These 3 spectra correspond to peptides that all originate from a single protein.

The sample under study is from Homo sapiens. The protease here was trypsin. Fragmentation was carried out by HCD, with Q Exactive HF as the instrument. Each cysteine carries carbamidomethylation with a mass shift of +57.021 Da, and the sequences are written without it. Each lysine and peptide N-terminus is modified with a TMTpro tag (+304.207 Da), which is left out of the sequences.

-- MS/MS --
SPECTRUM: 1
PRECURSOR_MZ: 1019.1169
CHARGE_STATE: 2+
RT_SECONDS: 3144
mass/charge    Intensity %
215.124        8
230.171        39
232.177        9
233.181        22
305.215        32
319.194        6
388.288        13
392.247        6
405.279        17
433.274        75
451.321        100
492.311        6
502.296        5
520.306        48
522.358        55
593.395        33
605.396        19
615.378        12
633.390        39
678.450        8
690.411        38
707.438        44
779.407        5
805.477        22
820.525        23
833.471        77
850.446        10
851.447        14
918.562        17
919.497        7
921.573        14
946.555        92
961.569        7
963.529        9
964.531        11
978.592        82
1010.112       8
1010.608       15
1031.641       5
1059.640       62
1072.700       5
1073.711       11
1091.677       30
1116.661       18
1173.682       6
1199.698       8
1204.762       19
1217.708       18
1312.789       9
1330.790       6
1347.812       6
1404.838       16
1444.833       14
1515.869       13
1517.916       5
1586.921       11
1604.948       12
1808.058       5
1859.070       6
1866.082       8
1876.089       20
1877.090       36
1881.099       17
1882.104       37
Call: QSLGE(+14.02)LIGTLNAAK
Probability: 90%
Marked peaks:
- 305.22: whole tag
- 405.28: a_1
- 433.27: b_1
- 451.32: y_1
- 492.31: a_2
- 502.30: b_2-H2O
- 520.31: b_2
- 522.36: y_2
- 593.40: y_3
- 605.40: a_3
- 615.38: b_3-H2O
- 633.39: b_3
- 690.41: b_4
- 707.44: y_4
- 805.48: a_5
- 820.53: y_5
- 833.47: b_5
- 918.56: a_6
- 921.57: y_6
- 946.56: b_6
- 961.57: y_7-NH3
- 978.59: y_7
- 1010.11: precursor-H2O 2+
- 1010.61: precursor-NH3 2+
- 1031.64: a_7
- 1059.64: b_7
- 1091.68: y_8
- 1116.66: b_8
- 1199.70: b_9-H2O
- 1204.76: y_9
- 1217.71: b_9
- 1312.79: b_10-H2O
- 1330.79: b_10
- 1347.81: y_10
- 1404.84: y_11
- 1444.83: b_11
- 1515.87: b_12
- 1517.92: y_12
- 1586.92: b_13
- 1604.95: y_13

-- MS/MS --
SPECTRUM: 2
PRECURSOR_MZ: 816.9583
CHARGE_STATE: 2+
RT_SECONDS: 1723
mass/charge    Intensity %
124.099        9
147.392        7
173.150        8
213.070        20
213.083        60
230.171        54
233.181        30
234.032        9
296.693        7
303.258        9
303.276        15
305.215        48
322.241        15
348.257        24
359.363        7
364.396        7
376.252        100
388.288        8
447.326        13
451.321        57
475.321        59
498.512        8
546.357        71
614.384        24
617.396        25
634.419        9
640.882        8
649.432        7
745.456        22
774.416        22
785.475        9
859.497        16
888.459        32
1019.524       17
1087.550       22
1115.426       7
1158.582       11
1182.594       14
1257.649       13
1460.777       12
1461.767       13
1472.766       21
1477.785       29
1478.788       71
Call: AVAAQNCYK
Probability: 99%
Marked peaks:
- 305.22: whole tag
- 348.26: a_1
- 376.25: b_1
- 447.33: a_2
- 451.32: y_1
- 475.32: b_2
- 546.36: b_3
- 614.38: y_2
- 617.40: b_4
- 745.46: b_5
- 774.42: y_3
- 859.50: b_6
- 888.46: y_4
- 1019.52: b_7
- 1087.55: y_6
- 1158.58: y_7
- 1182.59: b_8
- 1257.65: y_8

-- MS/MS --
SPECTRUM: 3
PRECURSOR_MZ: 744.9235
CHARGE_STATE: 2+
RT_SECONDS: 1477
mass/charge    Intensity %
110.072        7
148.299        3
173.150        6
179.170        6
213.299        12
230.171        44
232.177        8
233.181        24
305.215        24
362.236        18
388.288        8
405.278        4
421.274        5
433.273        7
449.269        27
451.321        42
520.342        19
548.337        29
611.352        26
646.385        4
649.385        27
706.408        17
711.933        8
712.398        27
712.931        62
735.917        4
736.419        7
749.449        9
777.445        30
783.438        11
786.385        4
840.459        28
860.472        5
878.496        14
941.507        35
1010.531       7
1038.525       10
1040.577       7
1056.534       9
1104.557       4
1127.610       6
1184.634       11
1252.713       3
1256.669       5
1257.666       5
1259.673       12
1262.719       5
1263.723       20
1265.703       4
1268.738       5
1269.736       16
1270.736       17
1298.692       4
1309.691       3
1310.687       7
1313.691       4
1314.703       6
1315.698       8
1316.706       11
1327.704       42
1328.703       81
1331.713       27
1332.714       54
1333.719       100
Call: GSVTGATCK
Probability: 99%
Marked peaks:
- 305.22: whole tag
- 362.24: b_1
- 421.27: a_2
- 449.27: b_2
- 451.32: y_1
- 520.34: a_3
- 548.34: b_3
- 611.35: y_2
- 649.39: b_4
- 706.41: b_5
- 712.40: y_3
- 735.92: precursor-H2O 2+
- 736.42: precursor-H2O 2+ isotope
- 749.45: a_6
- 777.45: b_6
- 783.44: y_4
- 840.46: y_5
- 878.50: b_7
- 941.51: y_6
- 1010.53: a_8
- 1038.53: b_8
- 1040.58: y_7
- 1127.61: y_8

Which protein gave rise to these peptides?
Triosephosphate isomerase (TPI1, P60174).

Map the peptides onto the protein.
QSLGELIGTLNAAK (20-33), AVAAQNCYK (61-69), GSVTGATCK (211-219).

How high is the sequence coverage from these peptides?
They cover 13% of the protein, 32 of its 249 residues.